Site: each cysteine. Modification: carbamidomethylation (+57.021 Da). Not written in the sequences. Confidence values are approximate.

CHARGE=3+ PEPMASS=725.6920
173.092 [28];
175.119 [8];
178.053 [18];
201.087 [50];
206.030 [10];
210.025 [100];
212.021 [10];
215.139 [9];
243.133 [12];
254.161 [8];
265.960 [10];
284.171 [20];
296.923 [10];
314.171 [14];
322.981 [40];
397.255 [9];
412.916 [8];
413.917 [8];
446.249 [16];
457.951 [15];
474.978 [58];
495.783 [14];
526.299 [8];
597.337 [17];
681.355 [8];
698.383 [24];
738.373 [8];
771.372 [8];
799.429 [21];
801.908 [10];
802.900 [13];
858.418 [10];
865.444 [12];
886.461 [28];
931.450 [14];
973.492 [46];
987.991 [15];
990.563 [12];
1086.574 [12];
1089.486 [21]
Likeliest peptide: AELEQCKTELSSTTAELHK
Assignment confidence: 0.99
Modified residues: only the fixed ones
Molecular formula: C90H151N25O35S
Intensity explained: 50%
Bond coverage: 12 of 18
Organism: Mus musculus
Precursor neutral mass: 2174.054 Da
Assignments:
- 284.17: y2 +HK
- 397.26: y3 +L
- 526.30: y4 +E
- 597.34: y5 +A
- 698.38: y6 +T
- 799.43: y7 +T
- 886.46: y8 +S
- 973.49: y9 +S
- 1086.57: y10 +L
- 802.90: y14²⁺
- 931.45: y16²⁺ +EQ
- 987.99: y17²⁺ +L
- 201.09: b2 +AE
- 314.17: b3 +L
- 1089.49: b9
- 681.36: y6-NH3
- 858.42: y15-NH3²⁺
- 173.09: a2
- 215.14: internal EL-CO
- 243.13: internal EL

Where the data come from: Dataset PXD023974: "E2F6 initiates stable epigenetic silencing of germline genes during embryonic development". The sample comes from Mus musculus. Sample conditions: strain: E14TG2a embryonic stem cells; material: nuclear extract; genotype: control (no tagged E2F6); treatment: anti-HA immunoprecipitation. The peptides were measured on Q Exactive Plus.